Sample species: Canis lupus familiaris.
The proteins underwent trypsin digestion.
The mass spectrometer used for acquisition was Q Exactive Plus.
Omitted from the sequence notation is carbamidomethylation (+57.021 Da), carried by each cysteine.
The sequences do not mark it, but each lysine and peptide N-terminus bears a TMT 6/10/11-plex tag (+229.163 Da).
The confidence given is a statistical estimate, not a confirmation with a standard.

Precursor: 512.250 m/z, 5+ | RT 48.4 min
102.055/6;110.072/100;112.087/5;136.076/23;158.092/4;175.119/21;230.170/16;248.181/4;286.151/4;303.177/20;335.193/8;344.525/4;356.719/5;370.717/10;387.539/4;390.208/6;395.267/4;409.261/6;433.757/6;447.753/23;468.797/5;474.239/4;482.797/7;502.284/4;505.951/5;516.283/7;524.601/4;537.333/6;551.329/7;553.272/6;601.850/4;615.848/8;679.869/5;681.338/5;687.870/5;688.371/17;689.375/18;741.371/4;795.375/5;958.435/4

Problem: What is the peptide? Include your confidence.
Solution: RPGAEPGHEGSTGHYNQYSQR (confidence 0.99)

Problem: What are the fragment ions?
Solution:
102.055 Imm-E
110.072 Imm-H
112.087 Imm-R-NH3
136.076 Imm-Y
158.092 y1-NH3
175.119 y1
230.170 intact tag
286.151 y2-NH3
303.177 y2
344.525 b8³⁺
370.717 b5²⁺
387.539 b9³⁺
390.208 y3
447.753 b7²⁺
516.283 b8²⁺
553.272 y4
795.375 y6
958.435 y7

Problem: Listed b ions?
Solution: b5, b7, b8 and b9.

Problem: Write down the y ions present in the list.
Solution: y1, y2, y3, y4, y6 and y7.

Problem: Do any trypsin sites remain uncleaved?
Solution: It has none.

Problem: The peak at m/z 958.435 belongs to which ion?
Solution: That's y7 at m/z 958.435, in other words the last 7 residues (YNQYSQR), charge 1+.